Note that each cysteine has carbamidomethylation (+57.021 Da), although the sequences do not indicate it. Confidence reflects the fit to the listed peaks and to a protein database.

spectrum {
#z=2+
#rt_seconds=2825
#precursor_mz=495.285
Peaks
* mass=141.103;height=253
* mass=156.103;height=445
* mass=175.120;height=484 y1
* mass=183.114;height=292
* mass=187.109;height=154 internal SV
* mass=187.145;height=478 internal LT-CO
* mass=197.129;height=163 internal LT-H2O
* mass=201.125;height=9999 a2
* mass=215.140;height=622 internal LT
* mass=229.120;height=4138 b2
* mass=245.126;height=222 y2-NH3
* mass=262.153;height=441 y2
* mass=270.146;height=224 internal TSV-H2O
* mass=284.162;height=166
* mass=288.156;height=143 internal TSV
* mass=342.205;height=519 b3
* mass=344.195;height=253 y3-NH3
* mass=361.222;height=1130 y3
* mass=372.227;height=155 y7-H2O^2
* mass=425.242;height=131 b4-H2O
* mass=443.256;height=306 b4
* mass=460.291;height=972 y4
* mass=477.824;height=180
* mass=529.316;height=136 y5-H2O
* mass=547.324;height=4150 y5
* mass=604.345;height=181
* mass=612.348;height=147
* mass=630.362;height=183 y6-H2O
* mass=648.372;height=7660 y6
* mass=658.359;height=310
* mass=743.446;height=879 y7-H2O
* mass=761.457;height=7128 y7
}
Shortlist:
* DILTSVVSR, very strong, 99%
Backbone bonds with an ion: 7 of 8 | Protein: Transcriptional adapter 1 (TADA1, Q96BN2) | Order taken from the database: D1-I2

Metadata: Species of origin: Homo sapiens. Protease used: trypsin. Fragmentation type: HCD.